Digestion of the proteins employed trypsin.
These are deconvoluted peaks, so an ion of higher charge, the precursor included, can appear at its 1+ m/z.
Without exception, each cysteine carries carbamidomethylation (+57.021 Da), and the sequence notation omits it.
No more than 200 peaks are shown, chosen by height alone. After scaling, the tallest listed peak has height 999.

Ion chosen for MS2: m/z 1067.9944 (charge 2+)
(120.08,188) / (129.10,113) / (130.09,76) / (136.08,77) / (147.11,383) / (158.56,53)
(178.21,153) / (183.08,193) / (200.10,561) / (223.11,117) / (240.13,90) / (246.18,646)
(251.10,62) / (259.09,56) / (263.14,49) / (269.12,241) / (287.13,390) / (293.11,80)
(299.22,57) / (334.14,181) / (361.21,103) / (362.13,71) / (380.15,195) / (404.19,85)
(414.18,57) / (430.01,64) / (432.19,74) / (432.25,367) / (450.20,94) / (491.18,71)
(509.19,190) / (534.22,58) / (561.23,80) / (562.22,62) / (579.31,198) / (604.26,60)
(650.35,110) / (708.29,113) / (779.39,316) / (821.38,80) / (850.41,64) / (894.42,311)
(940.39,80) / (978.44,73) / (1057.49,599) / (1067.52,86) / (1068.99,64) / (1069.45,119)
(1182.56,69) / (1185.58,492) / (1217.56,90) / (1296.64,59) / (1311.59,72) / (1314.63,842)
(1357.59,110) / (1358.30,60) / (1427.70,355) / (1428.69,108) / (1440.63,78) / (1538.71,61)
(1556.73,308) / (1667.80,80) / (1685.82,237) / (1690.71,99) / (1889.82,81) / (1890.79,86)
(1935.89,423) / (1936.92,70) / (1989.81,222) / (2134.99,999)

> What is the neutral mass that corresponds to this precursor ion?
By the relation M = (m/z − 1.00728) × 2, M is 2133.974 Da.

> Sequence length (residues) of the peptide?
It has 18 residues.

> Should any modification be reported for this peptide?
Modifications to report: none.

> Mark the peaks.
147.11 y(1) +K, 246.18 y(2) +V, 361.21 y(3) +D, 432.25 y(4) +A, 579.31 y(5) +F, 650.35 y(6) +A, 779.39 y(7) +E, 894.42 y(8) +D, 1057.49 y(9) +Y, 1185.58 y(10) +K, 1314.63 y(11) +E, 1427.70 y(12) +I, 1556.73 y(13) +E, 1685.82 y(14) +E, 1935.89 y(16) +SY, 200.10 b(2) +AQ, 287.13 b(3) +S, 450.20 b(4) +Y, 708.29 b(6) +EE, 821.38 b(7) +I, 1889.82 b(16), 129.10 y(1)-H2O, 130.09 y(1)-NH3, 1296.64 y(11)-H2O, 1667.80 y(14)-H2O, 183.08 b(2)-NH3, 269.12 b(3)-H2O, 432.19 b(4)-H2O, 561.23 b(5)-H2O, 562.22 b(5)-NH3, 2134.99 parent, 223.11 int(SY-CO), 251.10 int(SY), 259.09 int(EE), 293.11 int(YE), 334.14 int(FAD), 362.13 int(SYE-H2O), 380.15 int(SYE), 509.19 int(SYEE), 120.08 imm. F, 136.08 imm. Y

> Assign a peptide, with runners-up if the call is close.
AQSYEEIEKYDEAFADVK, 0.99

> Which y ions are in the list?
y1, y2, y3, y4, y5, y6, y7, y8, y9, y10, y11, y12, y13, y14 and y16.

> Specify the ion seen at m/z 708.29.
The ion observed at m/z 708.29 is b(6). It represents the first 6 residues (AQSYEE), charge 1+.

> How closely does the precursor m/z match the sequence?
m/z calculated: 1067.9944. Resulting error: 0.0 ppm.

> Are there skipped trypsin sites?
Cleavage did not occur after K9; the total is 1.